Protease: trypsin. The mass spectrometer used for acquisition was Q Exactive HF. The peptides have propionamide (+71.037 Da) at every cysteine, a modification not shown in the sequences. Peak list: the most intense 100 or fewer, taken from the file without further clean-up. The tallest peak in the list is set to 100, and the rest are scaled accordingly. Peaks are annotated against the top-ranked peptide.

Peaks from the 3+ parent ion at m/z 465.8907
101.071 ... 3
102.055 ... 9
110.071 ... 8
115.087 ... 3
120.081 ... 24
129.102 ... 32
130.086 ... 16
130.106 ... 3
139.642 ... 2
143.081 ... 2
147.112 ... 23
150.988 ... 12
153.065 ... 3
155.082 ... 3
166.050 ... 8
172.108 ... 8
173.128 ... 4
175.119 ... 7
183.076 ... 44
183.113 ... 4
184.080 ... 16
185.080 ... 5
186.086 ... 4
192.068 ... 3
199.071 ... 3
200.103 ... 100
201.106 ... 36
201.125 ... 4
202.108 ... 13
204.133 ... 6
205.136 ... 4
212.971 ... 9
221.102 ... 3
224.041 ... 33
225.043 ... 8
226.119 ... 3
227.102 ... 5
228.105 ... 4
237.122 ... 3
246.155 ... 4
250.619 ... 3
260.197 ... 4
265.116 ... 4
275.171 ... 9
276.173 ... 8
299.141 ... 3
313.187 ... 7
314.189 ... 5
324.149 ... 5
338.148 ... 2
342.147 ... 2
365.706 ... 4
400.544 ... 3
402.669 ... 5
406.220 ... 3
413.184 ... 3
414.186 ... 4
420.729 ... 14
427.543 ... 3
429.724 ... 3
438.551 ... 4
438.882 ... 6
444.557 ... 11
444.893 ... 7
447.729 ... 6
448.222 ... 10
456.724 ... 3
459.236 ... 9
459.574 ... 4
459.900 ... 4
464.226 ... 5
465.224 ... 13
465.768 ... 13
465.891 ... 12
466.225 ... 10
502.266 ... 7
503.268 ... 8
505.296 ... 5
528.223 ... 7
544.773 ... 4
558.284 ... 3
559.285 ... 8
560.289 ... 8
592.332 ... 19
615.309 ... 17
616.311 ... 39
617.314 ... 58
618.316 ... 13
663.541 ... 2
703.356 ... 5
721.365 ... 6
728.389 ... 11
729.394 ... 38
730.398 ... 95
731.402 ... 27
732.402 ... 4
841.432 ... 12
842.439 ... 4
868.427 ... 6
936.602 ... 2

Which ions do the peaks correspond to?
147.112,y1 +K
260.197,y2 +L
505.296,y5 +GST
592.332,y6 +S
721.365,y7 +E
868.427,y8 +F
528.223,b4
338.148,b5++ +F
402.669,b6++ +E
129.102,y1-H2O
130.086,y1-NH3
703.356,y7-H2O
226.119,b2-H2O
227.102,b2-NH3
464.226,b4-CH4SO
444.557,prec-CH4SO+++
465.891,prec+++
102.055,immonium E
110.071,immonium H
120.081,immonium F
130.106,y1-H2O isotope
444.893,prec-CH4SO+++ isotope
466.225,prec+++ isotope

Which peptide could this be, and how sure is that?
DKM(+15.99)HFESGSTLK
Assignment confidence: 99%

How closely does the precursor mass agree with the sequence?
The m/z should be 465.8906 in theory, so the error is +0.2 ppm.

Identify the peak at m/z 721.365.
That peak, m/z 721.365, is y7: the last 7 residues (ESGSTLK), charge 1+.

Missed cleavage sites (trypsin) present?
Uncut after K2; total 1.

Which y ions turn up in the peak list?
y1, y2, y5, y6, y7 and y8.